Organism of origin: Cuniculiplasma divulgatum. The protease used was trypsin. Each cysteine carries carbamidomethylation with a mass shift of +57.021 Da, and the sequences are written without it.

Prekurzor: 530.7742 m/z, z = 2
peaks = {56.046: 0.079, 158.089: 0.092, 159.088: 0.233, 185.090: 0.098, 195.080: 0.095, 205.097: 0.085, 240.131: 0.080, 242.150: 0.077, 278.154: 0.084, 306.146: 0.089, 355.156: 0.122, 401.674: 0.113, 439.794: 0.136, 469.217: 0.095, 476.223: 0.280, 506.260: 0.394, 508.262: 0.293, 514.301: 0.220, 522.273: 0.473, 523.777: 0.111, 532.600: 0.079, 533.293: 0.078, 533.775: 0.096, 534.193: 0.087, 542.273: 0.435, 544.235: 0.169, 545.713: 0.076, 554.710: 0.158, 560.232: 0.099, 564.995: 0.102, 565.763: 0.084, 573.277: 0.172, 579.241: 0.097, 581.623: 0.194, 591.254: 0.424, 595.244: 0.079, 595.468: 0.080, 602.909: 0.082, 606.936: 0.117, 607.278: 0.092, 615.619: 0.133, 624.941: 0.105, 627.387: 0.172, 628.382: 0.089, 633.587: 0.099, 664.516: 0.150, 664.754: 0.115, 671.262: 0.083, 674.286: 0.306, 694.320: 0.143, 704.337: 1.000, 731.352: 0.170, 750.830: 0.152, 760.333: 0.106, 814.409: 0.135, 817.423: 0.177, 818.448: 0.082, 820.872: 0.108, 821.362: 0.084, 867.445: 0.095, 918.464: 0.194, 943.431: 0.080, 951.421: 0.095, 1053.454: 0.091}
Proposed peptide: AATILDWDR (very high, 99%)
Mods: none
Elemental formula: C47H73N13O15
Monoisotopic mass: 1059.5349 Da
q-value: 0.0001
Observed mass: 1059.534 Da
Order not shown by the fragments: W7-R9
Interpreted peaks: 476.223 is y(3), 591.254 is y(4), 704.337 is y(5), 817.423 is y(6), 918.464 is y(7)